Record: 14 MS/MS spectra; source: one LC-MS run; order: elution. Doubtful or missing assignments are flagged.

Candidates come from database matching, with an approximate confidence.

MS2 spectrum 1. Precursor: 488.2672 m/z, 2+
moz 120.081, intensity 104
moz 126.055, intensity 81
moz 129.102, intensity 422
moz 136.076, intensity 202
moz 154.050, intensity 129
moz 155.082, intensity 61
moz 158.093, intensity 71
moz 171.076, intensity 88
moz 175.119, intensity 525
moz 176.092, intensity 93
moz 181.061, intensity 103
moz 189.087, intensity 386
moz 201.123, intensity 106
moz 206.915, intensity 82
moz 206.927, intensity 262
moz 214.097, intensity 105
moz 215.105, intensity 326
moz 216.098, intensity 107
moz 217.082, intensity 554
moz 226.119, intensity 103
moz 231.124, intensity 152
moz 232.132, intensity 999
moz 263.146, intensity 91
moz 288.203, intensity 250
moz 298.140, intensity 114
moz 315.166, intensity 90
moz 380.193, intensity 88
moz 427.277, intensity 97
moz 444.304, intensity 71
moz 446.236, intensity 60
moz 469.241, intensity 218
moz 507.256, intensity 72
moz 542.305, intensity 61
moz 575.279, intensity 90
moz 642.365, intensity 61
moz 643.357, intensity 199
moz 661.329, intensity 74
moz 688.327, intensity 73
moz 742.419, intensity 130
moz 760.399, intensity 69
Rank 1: no reliable match

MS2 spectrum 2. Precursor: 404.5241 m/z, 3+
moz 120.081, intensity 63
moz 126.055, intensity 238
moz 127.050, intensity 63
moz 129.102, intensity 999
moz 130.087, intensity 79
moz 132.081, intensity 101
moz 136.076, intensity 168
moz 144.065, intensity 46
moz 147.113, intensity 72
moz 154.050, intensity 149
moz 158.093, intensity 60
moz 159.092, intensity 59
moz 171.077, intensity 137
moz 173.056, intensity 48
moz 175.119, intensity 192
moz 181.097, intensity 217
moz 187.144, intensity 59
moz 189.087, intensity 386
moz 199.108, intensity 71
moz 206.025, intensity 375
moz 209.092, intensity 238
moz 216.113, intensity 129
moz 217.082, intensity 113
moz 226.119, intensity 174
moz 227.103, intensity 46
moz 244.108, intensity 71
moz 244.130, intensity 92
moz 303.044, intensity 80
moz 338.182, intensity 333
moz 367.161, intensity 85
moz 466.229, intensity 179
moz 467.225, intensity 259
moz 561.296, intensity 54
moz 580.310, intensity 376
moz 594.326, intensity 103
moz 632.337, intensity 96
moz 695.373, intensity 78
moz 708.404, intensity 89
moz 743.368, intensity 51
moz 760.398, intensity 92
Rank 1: SEGDDKIEYR 0.99
Calculated monoisotopic mass: 1210.5466 Da; Bond coverage: 6 of 9
Assigned peaks:
136.076  immonium Y
158.093  y1-NH3
175.119  y1
189.087  a2
217.082  b2
338.182  y2
467.225  y3
580.310  y4
708.404  y5

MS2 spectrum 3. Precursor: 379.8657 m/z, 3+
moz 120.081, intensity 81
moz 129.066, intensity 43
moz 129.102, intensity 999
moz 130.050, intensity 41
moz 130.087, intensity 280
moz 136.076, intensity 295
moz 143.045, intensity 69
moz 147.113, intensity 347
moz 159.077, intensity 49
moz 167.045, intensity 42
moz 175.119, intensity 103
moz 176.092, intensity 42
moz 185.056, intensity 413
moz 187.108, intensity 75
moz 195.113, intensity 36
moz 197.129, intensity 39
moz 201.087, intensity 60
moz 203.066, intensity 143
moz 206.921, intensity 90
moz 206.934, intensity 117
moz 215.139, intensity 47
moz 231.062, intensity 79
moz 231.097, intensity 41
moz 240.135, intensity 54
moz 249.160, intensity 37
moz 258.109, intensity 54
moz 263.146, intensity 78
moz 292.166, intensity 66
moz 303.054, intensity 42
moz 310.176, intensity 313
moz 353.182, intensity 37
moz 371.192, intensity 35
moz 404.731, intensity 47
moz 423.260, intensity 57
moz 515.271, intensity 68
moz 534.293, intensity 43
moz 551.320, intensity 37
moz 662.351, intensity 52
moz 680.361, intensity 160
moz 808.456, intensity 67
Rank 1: DDVKEQIYK 0.99
Calculated monoisotopic mass: 1136.5714 Da; Bond coverage: 7 of 8
Assigned peaks:
129.102  y1-H2O
130.087  y1-NH3
136.076  immonium Y
147.113  y1
203.066  a2
231.062  b2
258.109  int(EQ)
292.166  y2-H2O
310.176  y2
353.182  int(EQI-H2O)
371.192  int(EQI)
404.731  y6++
423.260  y3
534.293  y4-NH3
551.320  y4
662.351  y5-H2O
680.361  y5
808.456  y6

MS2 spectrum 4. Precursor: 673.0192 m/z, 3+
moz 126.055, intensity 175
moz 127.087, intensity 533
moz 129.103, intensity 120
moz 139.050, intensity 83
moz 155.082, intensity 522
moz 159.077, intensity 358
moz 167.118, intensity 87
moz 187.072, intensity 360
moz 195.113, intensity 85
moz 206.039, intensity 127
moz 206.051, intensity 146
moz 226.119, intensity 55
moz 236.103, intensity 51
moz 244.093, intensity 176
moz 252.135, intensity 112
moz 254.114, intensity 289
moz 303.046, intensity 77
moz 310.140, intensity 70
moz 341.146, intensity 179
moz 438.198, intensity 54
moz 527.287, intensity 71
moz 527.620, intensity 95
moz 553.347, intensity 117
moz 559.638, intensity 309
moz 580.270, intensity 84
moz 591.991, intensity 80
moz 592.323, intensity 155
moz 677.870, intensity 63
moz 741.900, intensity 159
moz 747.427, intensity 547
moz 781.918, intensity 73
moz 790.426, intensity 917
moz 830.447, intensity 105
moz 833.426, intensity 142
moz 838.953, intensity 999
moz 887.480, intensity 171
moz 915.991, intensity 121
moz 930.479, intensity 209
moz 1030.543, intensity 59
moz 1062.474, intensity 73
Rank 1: DAGPPPGAAPRPADGHPRPLA 0.90
Calculated monoisotopic mass: 2016.0290 Da; Bond coverage: 9 of 20
Assigned peaks:
127.087  int(GP-CO)
155.082  int(GP)
159.077  a2
167.118  int(PP-CO)
187.072  b2
195.113  int(PP)
226.119  int(AGP)
244.093  b3
252.135  int(GPP)
341.146  b4
438.198  b5
553.347  y5
591.991  y18+++
592.323  y18+++ isotope
677.870  y13++
741.900  y15++
747.427  y7
781.918  y16-NH3++
790.426  y16++
830.447  y17-NH3++
838.953  y17++
887.480  y18++
915.991  y19++
1030.543  y10

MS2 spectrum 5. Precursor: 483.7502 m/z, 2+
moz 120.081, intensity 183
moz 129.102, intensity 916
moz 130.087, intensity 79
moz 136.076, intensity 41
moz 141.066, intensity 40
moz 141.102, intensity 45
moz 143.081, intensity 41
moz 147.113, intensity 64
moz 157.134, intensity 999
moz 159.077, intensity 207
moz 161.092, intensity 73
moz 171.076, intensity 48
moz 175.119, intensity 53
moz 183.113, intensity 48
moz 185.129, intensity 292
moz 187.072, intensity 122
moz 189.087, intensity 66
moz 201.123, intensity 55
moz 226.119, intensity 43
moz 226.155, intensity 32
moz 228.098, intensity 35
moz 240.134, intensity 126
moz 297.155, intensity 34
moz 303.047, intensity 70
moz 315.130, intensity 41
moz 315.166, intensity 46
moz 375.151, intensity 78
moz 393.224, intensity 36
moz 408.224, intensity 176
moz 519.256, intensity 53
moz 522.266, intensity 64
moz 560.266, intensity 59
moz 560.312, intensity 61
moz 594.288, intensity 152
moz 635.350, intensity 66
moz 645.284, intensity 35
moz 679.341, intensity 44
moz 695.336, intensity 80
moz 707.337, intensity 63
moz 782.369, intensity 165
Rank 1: ALSTGEKGFG 0.85
Calculated monoisotopic mass: 965.4818 Da; Bond coverage: 4 of 9
Assigned peaks:
120.081  immonium F
141.066  int(TG-H2O)
157.134  a2
159.077  int(TG)
161.092  int(ST-CO)
171.076  int(ST-H2O)
183.113  int(LS-H2O)
185.129  b2
187.072  int(GE)
189.087  int(ST)
201.123  int(LS)
297.155  int(GEK-H2O)
315.166  int(GEK)
375.151  int(STGE)
408.224  y4
519.256  y5-H2O
594.288  y6
695.336  y7
782.369  y8

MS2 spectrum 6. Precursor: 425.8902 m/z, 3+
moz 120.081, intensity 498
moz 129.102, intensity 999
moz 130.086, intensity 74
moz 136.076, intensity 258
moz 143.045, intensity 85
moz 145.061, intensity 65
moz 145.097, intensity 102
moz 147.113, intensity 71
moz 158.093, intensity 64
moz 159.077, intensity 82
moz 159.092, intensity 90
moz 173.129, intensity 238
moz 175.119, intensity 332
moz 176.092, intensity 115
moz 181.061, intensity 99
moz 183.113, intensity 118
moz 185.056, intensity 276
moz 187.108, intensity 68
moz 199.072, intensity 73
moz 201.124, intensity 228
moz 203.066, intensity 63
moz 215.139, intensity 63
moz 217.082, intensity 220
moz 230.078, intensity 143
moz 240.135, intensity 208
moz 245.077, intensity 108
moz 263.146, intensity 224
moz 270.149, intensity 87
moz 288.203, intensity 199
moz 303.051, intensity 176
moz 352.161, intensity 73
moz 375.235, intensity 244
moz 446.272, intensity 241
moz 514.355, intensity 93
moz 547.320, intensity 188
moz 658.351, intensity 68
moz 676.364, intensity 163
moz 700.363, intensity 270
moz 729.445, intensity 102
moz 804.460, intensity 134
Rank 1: DNLEKETASLR 0.99
Calculated monoisotopic mass: 1274.6466 Da; Bond coverage: 8 of 10
Assigned peaks:
158.093  y1-NH3
175.119  y1
230.078  b2
288.203  y2
375.235  y3
446.272  y4
547.320  y5
658.351  y6-H2O
676.364  y6
804.460  y7

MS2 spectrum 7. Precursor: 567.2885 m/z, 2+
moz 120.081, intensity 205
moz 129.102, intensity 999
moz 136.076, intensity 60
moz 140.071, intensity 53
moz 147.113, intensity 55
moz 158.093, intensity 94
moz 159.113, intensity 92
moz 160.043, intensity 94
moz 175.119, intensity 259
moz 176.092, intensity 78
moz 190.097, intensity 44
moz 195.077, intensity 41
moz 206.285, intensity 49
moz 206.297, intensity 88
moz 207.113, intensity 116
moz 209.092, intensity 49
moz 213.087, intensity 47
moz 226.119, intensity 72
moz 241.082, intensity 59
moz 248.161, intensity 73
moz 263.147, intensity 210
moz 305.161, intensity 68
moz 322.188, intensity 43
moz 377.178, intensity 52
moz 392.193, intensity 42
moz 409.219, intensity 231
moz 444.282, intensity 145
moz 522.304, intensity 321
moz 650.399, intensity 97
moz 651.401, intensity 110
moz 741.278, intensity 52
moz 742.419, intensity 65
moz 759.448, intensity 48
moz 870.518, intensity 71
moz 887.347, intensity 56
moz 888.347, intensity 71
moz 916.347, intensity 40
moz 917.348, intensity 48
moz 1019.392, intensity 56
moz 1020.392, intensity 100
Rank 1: DKEWMPVTK 0.70
Assigned peaks:
129.102  y1-H2O
147.113  y1
226.119  b2-H2O
248.161  y2
444.282  y4

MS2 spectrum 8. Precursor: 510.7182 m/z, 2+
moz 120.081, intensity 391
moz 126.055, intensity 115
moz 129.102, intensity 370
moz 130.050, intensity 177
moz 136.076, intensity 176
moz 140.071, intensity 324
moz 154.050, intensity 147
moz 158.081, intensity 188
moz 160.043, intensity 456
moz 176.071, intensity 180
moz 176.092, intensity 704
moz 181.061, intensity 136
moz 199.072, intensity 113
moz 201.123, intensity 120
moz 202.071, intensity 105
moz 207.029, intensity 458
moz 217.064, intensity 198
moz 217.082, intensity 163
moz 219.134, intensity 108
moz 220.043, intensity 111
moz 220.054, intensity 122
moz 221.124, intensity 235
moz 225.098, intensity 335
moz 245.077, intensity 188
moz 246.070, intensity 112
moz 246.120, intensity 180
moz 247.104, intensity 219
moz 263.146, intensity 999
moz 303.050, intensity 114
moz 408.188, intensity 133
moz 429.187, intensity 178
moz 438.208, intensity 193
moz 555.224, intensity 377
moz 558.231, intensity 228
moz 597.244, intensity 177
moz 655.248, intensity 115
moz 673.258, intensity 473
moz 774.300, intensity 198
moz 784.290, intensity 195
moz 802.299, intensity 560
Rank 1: HSGFEDELS 0.99
Calculated monoisotopic mass: 1019.4196 Da; Bond coverage: 5 of 8
Assigned peaks:
120.081  immonium F
201.123  y2-H2O
219.134  y2
225.098  b2
429.187  b4
558.231  b5
655.248  b6-H2O
673.258  b6
774.300  a7
784.290  b7-H2O
802.299  b7

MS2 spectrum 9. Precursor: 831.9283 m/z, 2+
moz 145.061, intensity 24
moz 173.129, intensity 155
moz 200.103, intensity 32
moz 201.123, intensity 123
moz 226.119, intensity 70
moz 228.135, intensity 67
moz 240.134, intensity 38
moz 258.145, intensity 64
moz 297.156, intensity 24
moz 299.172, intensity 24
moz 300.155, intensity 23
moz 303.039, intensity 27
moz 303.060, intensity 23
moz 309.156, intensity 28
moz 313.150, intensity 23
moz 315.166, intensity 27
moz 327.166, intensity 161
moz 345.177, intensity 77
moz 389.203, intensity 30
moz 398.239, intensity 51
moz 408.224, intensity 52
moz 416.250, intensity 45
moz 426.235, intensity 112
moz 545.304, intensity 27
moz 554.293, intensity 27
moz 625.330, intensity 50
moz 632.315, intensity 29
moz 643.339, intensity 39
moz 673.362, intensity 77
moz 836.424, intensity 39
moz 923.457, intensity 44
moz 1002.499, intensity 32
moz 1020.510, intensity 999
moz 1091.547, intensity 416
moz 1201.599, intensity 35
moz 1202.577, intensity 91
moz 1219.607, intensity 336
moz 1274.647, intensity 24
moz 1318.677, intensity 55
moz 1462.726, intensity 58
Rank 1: SLGSVQAPSYGARPVSS 0.99
Calculated monoisotopic mass: 1661.8373 Da; Bond coverage: 11 of 16
Assigned peaks:
145.061  int(GS)
173.129  a2
200.103  int(QA)
201.123  b2
228.135  int(VQ)
240.134  b3-H2O
258.145  b3
297.156  int(QAP)
299.172  int(VQA)
315.166  int(SVQ)
327.166  b4-H2O
345.177  b4
389.203  y4
426.235  b5-H2O
545.304  y5
554.293  b6-H2O
625.330  b7-H2O
632.315  int(PSYGAR)
643.339  b7
673.362  y7
836.424  y8
923.457  y9
1002.499  y10-H2O
1020.510  y10
1091.547  y11
1201.599  y12-H2O
1202.577  y12-NH3
1219.607  y12
1274.647  b13
1318.677  y13
1462.726  y15

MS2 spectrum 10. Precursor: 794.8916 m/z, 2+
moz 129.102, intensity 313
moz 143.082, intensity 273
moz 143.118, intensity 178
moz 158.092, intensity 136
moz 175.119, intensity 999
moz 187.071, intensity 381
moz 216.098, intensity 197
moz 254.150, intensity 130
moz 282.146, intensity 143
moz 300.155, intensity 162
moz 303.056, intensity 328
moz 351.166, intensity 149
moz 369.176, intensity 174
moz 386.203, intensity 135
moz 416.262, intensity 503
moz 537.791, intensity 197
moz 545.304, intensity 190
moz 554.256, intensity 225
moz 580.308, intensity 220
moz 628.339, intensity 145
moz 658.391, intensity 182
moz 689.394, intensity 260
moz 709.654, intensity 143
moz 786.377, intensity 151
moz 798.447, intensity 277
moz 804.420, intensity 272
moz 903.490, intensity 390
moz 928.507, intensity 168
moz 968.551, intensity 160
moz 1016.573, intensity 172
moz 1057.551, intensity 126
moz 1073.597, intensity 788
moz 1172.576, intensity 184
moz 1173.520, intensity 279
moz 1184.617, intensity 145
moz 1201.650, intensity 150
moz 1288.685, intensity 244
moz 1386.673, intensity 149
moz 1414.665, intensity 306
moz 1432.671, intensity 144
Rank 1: AAEQDEMRLELQR 0.99
Calculated monoisotopic mass: 1587.7675 Da; Bond coverage: 6 of 12
Assigned peaks:
143.082  b2
158.092  y1-NH3
175.119  y1
416.262  y3
537.791  y8++
545.304  y4
658.391  y5
786.377  prec-NH3++
928.507  y7-NH3
1057.551  y8-NH3
1172.576  y9-NH3
1173.520  b10
1386.673  a12
1414.665  b12

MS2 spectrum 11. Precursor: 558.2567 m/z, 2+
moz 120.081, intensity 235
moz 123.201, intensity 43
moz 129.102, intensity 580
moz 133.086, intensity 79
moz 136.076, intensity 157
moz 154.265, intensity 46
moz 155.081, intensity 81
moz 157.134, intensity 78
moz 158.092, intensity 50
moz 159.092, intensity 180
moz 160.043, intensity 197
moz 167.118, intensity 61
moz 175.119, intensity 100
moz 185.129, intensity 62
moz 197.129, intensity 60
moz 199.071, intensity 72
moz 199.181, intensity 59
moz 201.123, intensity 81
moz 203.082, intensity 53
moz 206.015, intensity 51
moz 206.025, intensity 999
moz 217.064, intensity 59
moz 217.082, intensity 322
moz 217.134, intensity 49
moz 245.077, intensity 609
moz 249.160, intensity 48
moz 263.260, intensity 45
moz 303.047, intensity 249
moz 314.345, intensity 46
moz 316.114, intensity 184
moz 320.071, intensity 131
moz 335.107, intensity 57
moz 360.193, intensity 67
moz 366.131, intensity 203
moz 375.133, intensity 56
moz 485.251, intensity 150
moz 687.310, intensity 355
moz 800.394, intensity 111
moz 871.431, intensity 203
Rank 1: DEAISDYFR 0.99
Calculated monoisotopic mass: 1114.4931 Da; Bond coverage: 5 of 8
Assigned peaks:
120.081  immonium F
136.076  immonium Y
158.092  y1-NH3
175.119  y1
217.082  a2
245.077  b2
316.114  b3
366.131  int(SDY)
485.251  y3
687.310  y5
800.394  y6
871.431  y7

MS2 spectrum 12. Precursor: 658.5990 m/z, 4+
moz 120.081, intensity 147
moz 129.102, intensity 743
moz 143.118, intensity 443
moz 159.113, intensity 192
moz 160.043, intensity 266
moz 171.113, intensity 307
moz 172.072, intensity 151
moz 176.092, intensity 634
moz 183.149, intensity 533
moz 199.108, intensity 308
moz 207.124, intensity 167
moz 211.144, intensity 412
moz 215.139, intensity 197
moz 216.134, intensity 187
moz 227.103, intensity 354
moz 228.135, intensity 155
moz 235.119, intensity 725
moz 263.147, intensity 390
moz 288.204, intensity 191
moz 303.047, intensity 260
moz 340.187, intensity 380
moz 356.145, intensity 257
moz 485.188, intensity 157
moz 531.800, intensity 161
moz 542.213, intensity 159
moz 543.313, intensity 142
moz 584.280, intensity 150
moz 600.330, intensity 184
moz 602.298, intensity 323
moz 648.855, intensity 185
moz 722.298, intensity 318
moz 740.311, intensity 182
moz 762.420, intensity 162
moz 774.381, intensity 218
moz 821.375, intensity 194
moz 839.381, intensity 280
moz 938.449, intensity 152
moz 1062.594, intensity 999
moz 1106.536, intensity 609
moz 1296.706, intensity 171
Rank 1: AVPEEEGPTVVLNPHPSLGYKEIR 0.90
Calculated monoisotopic mass: 2630.3704 Da; Bond coverage: 6 of 23
Assigned peaks:
143.118  a2
171.113  b2
288.204  y2
356.145  int(PEE)
485.188  int(PEEE)
531.800  y9++
542.213  int(PEEEG)
600.330  y10++
648.855  y11++
762.420  y13++
1062.594  y9
1296.706  y11

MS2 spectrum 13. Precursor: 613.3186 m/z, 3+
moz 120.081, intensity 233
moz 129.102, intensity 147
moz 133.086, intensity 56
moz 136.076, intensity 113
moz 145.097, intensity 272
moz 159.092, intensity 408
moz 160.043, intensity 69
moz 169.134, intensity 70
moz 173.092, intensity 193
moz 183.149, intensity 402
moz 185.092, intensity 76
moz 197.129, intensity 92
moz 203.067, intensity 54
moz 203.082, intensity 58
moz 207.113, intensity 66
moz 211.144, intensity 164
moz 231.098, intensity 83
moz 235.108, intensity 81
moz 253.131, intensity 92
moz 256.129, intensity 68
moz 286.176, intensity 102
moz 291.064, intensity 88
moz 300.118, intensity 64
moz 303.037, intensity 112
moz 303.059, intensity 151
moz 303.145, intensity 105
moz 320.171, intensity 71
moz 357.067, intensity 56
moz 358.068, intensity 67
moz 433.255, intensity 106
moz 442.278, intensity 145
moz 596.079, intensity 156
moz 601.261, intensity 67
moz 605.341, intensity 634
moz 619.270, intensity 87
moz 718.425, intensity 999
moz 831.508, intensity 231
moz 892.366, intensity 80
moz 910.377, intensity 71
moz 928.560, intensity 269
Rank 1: TATESFASDPILYRPVA 0.90
Calculated monoisotopic mass: 1836.9258 Da; Bond coverage: 7 of 16
Assigned peaks:
120.081  immonium F
136.076  immonium Y
145.097  a2
169.134  int(PV-CO)
173.092  b2
183.149  int(PI-CO)
197.129  int(PV)
203.067  int(SD)
207.113  int(SF-CO)
211.144  int(PI)
231.098  int(TE)
235.108  int(SF)
256.129  b3-H2O
286.176  y3
300.118  int(SDP)
320.171  int(YR)
433.255  int(LYR)
442.278  y4
605.341  y5
619.270  b6-H2O
718.425  y6
831.508  y7
892.366  b9-H2O
910.377  b9
928.560  y8

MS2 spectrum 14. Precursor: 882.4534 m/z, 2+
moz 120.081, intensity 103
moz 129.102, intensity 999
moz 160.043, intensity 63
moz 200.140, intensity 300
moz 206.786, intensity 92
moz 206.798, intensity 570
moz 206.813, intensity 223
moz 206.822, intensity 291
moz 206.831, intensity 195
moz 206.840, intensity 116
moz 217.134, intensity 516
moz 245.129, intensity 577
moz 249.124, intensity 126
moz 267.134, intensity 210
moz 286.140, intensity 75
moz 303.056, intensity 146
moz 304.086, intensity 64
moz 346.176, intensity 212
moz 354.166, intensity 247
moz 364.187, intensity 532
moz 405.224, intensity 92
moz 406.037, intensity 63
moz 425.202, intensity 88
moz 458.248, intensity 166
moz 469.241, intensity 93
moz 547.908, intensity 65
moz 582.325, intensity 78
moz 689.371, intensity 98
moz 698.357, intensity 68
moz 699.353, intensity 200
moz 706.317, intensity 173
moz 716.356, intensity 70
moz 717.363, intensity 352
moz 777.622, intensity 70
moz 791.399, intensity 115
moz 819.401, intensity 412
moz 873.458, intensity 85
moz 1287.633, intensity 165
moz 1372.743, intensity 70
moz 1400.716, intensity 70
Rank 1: DGIEPGHIPGTVNIPFT 0.90
Calculated monoisotopic mass: 1762.8890 Da; Bond coverage: 6 of 16
Assigned peaks:
120.081  immonium F
249.124  y2-H2O
267.134  y2
286.140  b3
346.176  y3-H2O
364.187  y3
405.224  int(PGHI)
469.241  int(PGTVN)
582.325  int(PGTVNI)
706.317  b7
791.399  a8
819.401  b8
1287.633  b13
1400.716  b14

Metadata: Origin (species): Homo sapiens. Conditions of this sample: material: organoid conditioned medium; treatment: forskolin; dose: 10 µM; time: 24 h secretion after 5 days differentiation; extract: 10 kDa filtrate, endogenous peptides. Enzymatic digestion was performed using trypsin. Instrument = Q Exactive HF; fragmentation = HCD.